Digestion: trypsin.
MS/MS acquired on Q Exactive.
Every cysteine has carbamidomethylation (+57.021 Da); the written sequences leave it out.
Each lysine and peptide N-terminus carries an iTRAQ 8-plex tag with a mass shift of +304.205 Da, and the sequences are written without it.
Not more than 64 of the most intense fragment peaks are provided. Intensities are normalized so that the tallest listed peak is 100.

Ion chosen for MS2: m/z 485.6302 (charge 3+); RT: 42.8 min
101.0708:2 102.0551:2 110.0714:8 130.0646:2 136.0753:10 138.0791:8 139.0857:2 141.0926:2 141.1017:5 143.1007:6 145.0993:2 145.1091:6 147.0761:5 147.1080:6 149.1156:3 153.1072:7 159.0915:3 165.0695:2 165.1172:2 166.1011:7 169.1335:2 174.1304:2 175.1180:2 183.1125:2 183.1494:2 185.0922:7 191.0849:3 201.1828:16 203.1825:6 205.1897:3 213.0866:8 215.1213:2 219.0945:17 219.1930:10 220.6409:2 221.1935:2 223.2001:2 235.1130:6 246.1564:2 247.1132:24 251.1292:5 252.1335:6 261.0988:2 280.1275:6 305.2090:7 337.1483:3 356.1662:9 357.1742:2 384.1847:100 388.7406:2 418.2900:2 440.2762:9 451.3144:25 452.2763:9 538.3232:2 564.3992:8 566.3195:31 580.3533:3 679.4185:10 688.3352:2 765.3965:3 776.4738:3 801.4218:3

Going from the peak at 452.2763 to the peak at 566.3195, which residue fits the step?
The spacing comes out at 114.0432. That corresponds to asparagine (N), residue mass 114.0429.

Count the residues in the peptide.
7 residues in total.

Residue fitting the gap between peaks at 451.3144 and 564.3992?
Gap: 113.0848 | Match: leucine or isoleucine (L/I) | Residue mass: 113.0841

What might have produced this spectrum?
FNIPDLK
Confidence in the match: very high, 99%

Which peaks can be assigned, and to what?
305.2090: whole tag
388.7406: y4(2+)
451.3144: y1
452.2763: b1
538.3232: a2
564.3992: y2
566.3195: b2
679.4185: y3
776.4738: y4

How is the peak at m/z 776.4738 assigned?
The ion observed at m/z 776.4738 is y4. It represents the last 4 residues (PDLK), charge 1+.

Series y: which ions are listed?
y1, y2, y3 and y4.

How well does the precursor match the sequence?
Error -4.6 ppm vs. calculated m/z 485.6324.

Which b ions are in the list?
b1 and b2.